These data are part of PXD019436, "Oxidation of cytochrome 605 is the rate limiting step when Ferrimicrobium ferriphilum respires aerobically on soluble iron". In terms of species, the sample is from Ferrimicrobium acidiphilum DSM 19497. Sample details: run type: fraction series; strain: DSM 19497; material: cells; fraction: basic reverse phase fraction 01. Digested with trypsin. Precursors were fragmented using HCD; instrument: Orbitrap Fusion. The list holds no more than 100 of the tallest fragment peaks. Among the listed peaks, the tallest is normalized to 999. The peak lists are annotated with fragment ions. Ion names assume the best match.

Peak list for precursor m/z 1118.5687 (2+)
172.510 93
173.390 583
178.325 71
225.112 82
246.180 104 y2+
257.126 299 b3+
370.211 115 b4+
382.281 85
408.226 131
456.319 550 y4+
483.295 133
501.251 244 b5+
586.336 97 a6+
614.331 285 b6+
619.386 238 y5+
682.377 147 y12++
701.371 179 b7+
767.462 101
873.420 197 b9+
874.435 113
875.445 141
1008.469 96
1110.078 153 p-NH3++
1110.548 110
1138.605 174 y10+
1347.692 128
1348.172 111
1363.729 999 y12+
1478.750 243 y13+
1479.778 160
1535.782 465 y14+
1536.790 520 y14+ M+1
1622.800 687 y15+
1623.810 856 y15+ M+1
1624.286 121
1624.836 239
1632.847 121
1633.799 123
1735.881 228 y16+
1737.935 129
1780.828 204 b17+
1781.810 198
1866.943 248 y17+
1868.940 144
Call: GQALMLSGDPQGDSLFYPIVK
Conf.: 99%
Calculated monoisotopic mass: 2235.1246 Da | Precursor mass error: -0.8 ppm | Bond coverage: 11 of 20 | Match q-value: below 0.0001 | Organism: Ferrimicrobium acidiphilum | Measured neutral mass: 2235.123 Da | Order not fixed by the main ion series: G1-A3, P10-Q11, G12-F16, P18-I19, V20-K21